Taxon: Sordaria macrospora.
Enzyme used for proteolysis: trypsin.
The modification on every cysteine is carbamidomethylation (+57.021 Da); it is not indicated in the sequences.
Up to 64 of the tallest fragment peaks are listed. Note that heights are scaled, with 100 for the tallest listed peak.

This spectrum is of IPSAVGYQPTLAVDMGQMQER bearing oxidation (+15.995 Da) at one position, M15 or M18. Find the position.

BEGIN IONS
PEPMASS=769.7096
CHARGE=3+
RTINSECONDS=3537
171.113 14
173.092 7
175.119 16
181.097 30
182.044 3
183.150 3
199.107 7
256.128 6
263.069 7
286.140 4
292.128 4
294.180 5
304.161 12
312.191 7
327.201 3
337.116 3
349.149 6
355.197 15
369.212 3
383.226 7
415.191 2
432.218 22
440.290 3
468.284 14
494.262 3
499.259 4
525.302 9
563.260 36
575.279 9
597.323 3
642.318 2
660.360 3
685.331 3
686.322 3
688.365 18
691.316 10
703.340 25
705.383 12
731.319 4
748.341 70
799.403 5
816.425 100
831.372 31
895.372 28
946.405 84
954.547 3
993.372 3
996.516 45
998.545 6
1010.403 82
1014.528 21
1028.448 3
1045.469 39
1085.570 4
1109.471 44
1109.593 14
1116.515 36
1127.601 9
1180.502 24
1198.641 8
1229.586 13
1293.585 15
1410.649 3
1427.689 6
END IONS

The peptide is IPSAVGYQPTLAVDM(ox)GQMQER, with the modification on M15. Putting the modification on M15 matches y4 at 563.260, y5 at 691.316 and y6 at 748.341; putting it on M18 does not.

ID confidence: high, 99%
Ions assigned: b8 (816.425), y8-CH4SO (946.405), y8 (1010.403), y6 (748.341), b10-H2O (996.516), y9 (1109.471), y9-CH4SO (1045.469), y4 (563.260), y10-CH4SO (1116.515), y7-CH4SO (831.372), PT-H2O internal (181.097), y7 (895.372), y10 (1180.502), y3 (432.218), b10 (1014.528), b7 (688.365), y1 (175.119), PSAV internal (355.197), y11 (1293.585), b5 (468.284), b11-H2O (1109.593), AV internal (171.113), y11-CH4SO (1229.586), y2 (304.161), y5 (691.316), PSAVGY internal (575.279), b11 (1127.601), b6 (525.302), b12 (1198.641), PT internal (199.107), PTLA internal (383.226), DM(ox) internal (263.069), PTL internal (312.191), GYQ internal (349.149), PSA internal (256.128), y13-CH4SO (1427.689), b8-NH3 (799.403), PTL-H2O internal (294.180), YQ internal (292.128), y6-NH3 (731.319), AVD internal (286.140), PTLAVD internal (597.323), a2 (183.150), b4 (369.212), y8-NH3 (993.372), y3-NH3 (415.191)